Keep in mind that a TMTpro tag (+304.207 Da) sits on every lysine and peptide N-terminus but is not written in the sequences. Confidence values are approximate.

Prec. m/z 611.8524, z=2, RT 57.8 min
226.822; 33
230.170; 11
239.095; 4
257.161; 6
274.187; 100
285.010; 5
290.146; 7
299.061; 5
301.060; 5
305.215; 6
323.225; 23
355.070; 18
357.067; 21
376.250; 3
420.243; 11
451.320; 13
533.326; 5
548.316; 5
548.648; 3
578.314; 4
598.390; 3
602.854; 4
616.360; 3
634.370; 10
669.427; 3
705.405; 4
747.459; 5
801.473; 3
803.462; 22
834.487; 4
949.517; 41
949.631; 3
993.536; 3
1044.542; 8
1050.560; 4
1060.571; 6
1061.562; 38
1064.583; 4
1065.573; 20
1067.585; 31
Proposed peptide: DLTLSDVR
Probability: 99%
Modified residues: only the fixed ones
Calculated monoisotopic mass: 1221.6890 Da
Explained intensity: 42%
Cleavages seen: 6 of 7
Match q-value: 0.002
Precursor neutral mass: 1221.690 Da
Residues the ladder does not order: V7-R8
Peak annotations: y2-NH3 (257.161), y2 (274.187), cleaved tag (305.215), b1 (420.243), b2 (533.326), b3-H2O (616.360), b3 (634.370), b4 (747.459), y7 (803.462), b5 (834.487), b6 (949.517)

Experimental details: The protease used was trypsin. Measurements were performed with Orbitrap Fusion Lumos as the instrument.